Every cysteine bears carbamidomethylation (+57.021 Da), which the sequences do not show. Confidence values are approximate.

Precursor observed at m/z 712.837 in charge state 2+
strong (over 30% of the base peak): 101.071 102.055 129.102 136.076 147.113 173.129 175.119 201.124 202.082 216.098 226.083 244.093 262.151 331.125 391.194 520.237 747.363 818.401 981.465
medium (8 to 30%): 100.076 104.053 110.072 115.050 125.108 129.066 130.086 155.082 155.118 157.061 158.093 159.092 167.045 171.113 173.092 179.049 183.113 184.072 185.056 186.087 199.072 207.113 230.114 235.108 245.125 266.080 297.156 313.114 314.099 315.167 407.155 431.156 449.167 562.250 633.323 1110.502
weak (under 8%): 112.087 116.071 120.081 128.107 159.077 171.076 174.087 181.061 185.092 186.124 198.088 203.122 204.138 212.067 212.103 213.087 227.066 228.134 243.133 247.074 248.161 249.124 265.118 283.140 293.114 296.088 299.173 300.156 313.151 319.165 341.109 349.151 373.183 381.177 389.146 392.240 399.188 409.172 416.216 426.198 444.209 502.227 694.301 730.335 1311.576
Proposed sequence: LSNEYANLEESR (confidence 99%)
Mods: none
Chemical formula: C59H93N17O24
Share of listed intensity explained: 46%
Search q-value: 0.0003
Stretches of unproven order: none
Fragment annotation: 175.119 is y1+, 262.151 is y2+, 391.194 is y3+, 520.237 is y4+, 633.323 is y5+, 747.363 is y6+, 818.401 is y7+, 981.465 is y8+, 1110.502 is y9+, 1311.576 is y11+, 201.124 is b2+, 315.167 is b3+, 444.209 is b4+, 158.093 is y1-NH3+, 245.125 is y2-NH3+, 373.183 is y3-H2O+, 502.227 is y4-H2O+, 730.335 is y6-NH3+, 183.113 is b2-H2O+, 297.156 is b3-H2O+, 426.198 is b4-H2O+, 173.129 is a2+, 416.216 is a4+, 299.173 is int(ANL), 313.114 is int(SNE-H2O), 331.125 is int(SNE), 349.151 is int(YAN), 389.146 is int(NEY-H2O), 407.155 is int(NEY), 102.055 is E immonium, 112.087 is R-NH3 immonium, 136.076 is Y immonium

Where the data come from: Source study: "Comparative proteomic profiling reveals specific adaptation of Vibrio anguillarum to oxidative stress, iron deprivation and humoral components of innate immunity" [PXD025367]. Organism(s): Vibrio anguillarum. Digested with trypsin. Tandem mass spectra were obtained on Q Exactive by means of HCD fragmentation.